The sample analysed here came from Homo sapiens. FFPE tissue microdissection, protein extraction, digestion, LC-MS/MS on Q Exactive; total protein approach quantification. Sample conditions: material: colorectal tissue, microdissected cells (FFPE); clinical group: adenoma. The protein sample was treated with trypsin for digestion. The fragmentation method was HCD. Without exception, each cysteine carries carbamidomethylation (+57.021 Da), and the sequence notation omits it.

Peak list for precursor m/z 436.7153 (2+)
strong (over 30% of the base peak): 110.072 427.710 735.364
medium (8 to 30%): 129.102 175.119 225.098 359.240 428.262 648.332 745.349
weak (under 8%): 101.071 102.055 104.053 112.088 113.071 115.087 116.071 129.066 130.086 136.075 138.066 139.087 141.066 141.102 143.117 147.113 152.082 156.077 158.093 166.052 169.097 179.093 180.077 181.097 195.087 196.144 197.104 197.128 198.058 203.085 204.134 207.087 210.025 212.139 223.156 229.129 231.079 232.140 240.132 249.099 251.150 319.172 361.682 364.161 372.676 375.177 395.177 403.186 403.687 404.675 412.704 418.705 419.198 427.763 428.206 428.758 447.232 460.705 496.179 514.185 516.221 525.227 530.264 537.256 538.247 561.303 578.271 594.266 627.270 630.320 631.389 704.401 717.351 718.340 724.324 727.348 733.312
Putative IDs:
- HSSSDLAR - 99%
PTMs: none
Chemical formula: C34H57N13O14
Calculated monoisotopic mass: 871.4148 Da
Mass error: +1.4 ppm
Explained intensity: 62%
Bond coverage: 6 of 7
Organism: Homo sapiens
Stretches of unproven order: S4-D5
Assigned peaks: H immonium = 110.072, y7 = 735.364, parent-H2O++ = 427.710, y1 = 175.119, y6 = 648.332, b2 = 225.098, y3 = 359.240, parent-NH3++ = 428.206, y1-NH3 = 158.093, a2 = 197.104, y7-H2O = 717.351, y5 = 561.303, b5 = 514.185, R-NH3 immonium = 112.088, b2-H2O = 207.087, b5-H2O = 496.179, y2-NH3 = 229.129, y7-NH3 = 718.340, y6-H2O = 630.320, b6 = 627.270, internal SSDL = 403.186